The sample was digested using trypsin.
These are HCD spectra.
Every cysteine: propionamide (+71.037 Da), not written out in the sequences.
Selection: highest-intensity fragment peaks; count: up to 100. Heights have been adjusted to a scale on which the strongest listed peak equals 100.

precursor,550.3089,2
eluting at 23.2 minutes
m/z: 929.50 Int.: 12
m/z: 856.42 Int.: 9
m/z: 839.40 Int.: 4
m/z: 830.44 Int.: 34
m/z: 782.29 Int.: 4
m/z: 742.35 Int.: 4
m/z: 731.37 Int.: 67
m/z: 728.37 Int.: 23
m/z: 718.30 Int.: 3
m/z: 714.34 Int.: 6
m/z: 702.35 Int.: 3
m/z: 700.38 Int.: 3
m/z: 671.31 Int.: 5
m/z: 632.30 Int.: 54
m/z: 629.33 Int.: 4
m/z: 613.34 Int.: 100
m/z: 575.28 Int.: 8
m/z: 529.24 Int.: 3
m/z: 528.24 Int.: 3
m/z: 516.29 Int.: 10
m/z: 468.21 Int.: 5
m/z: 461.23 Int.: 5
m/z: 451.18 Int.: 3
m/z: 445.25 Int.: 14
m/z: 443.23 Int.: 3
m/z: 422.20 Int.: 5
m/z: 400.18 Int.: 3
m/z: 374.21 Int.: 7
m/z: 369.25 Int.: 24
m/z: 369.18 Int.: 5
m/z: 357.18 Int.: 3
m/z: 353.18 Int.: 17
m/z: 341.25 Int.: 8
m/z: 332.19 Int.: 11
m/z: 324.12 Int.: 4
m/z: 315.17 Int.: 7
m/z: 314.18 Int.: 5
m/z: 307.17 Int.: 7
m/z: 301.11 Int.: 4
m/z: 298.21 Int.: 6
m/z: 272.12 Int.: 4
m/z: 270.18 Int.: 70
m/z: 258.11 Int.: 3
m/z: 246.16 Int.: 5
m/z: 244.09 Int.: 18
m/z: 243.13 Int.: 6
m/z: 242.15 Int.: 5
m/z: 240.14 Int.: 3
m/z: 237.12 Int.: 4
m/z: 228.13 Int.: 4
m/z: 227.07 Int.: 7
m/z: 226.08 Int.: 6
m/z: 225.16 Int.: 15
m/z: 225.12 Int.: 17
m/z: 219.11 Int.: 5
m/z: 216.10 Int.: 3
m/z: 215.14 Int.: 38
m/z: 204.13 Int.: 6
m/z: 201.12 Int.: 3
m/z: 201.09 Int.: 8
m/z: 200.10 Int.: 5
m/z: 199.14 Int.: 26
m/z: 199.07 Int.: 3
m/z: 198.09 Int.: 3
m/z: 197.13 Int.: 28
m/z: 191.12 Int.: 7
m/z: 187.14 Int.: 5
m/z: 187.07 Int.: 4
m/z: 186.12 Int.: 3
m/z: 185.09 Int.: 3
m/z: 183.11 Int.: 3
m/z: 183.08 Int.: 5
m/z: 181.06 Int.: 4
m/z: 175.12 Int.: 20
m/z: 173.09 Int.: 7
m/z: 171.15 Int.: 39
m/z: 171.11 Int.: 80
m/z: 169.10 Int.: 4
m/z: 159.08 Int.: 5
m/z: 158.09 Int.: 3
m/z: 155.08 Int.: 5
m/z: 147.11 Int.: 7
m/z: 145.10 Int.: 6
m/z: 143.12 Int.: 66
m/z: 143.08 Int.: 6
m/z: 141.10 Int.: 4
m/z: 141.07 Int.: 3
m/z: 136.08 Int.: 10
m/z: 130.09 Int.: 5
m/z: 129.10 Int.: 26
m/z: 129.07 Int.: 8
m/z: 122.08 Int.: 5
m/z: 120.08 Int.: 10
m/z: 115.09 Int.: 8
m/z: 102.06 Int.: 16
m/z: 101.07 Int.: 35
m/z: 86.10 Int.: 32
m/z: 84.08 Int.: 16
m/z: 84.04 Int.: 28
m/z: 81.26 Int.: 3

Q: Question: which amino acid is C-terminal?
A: The residue is lysine (K).

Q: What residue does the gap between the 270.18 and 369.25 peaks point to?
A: Delta = 99.07; match: valine (V) (residue mass 99.07).

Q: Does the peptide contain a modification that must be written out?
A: None to report.

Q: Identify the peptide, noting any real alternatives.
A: AVVVVGNEQGK
Confidence: almost certain

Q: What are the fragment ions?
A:
- b2, 171.11
- b3, 270.18
- y7, 731.37
- a2, 143.12
- y6, 632.30
- imm. Q, 101.07
- y8, 830.44
- imm. E-H2O, 84.04
- y1-H2O, 129.10
- b4, 369.25
- imm. K-NH3, 84.08
- imm. E, 102.06
- y9, 929.50
- y3, 332.19
- a4, 341.25
- y5, 575.28
- y1, 147.11
- y3-NH3, 315.17
- y2, 204.13
- y7-NH3, 714.34
- int(VVV), 298.21
- y4, 461.23
- y1-NH3, 130.09
- y3-H2O, 314.18
- int(GNE), 301.11
- int(VGNE), 400.18
- y7-H2O^2+, 357.18
- y2-H2O, 186.12
- y4-H2O, 443.23

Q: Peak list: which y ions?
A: y1, y2, y3, y4, y5, y6, y7, y8 and y9.